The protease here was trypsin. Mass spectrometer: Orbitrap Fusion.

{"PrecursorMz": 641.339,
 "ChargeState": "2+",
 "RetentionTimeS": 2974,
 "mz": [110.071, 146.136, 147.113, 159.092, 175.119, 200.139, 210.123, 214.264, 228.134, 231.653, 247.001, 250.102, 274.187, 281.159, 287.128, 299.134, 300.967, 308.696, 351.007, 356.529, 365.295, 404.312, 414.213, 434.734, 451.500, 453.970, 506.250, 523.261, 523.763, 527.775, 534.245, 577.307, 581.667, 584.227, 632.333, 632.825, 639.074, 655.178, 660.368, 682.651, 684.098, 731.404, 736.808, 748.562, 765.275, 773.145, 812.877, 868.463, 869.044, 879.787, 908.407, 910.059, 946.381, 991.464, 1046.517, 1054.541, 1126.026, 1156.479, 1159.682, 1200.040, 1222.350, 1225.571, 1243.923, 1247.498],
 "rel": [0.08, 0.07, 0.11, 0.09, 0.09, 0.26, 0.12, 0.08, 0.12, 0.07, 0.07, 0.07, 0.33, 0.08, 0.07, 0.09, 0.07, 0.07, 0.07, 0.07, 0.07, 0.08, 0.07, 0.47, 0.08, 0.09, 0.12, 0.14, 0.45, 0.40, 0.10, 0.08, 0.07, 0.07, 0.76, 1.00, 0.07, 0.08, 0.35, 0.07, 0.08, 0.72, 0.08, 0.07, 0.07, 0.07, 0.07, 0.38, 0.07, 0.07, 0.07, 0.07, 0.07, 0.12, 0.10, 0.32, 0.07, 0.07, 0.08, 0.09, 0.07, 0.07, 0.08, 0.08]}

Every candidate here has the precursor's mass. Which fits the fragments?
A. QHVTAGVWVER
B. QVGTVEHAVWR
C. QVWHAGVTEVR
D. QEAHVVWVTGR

Option: C; peptide: QVWHAGVTEVR.

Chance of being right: 99%
What each peak is: 632.825 precursor-NH3(2+); 632.333 precursor-H2O(2+); 731.404 y7; 434.734 y8(2+); 527.775 y9(2+); 868.463 y8; 660.368 y6; 274.187 y2; 1054.541 y9; 200.139 a2; 991.464 b9-NH3; 228.134 b2; 210.123 b2-H2O; 534.245 b4-NH3; 159.092 Imm-W; 175.119 y1; 577.307 y10(2+); 110.071 Imm-H; 414.213 b3